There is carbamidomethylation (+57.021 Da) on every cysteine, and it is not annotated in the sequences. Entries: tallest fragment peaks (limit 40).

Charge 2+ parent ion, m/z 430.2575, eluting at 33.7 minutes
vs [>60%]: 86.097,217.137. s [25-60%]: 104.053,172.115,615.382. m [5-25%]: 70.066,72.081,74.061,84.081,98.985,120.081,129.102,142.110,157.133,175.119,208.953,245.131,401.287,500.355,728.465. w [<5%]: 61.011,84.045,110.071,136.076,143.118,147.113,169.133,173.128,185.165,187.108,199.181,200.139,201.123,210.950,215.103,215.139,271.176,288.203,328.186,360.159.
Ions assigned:
ion	m/z
a2	217.137
immonium L/I	86.097
immonium M	104.053
y5	615.382
y1	175.119
immonium V	72.081
y4	500.355
b2	245.131
y3	401.287
y6	728.465
internal IDV	328.186
internal DV	215.103
y2-17	271.176
y2	288.203
b3	360.159
internal DV-28	187.108
Ranking:
  MIDVLIR, 99%
Modifications: none | Elemental formula: C38H70N10O10S | Monoisotopic mass: 858.4997 Da | Backbone bonds with an ion: 6 of 6 | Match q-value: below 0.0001 | Protein match: TorCAD operon transcriptional regulatory protein TorR (torR, B6EH88) | Residues: 197-203 | Protein's organism: Aliivibrio salmonicida | Residues whose order the peaks leave open: none

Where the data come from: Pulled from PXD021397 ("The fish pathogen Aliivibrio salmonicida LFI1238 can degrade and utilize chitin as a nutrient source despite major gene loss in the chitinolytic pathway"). Sample origin: Aliivibrio salmonicida LFI1238. Sample details: strain: LFI1238; medium: minimal medium with 1% beta-chitin as sole carbon source; time: mid-exponential phase. Enzyme: trypsin. Mass spectrometer Q Exactive, fragmentation HCD.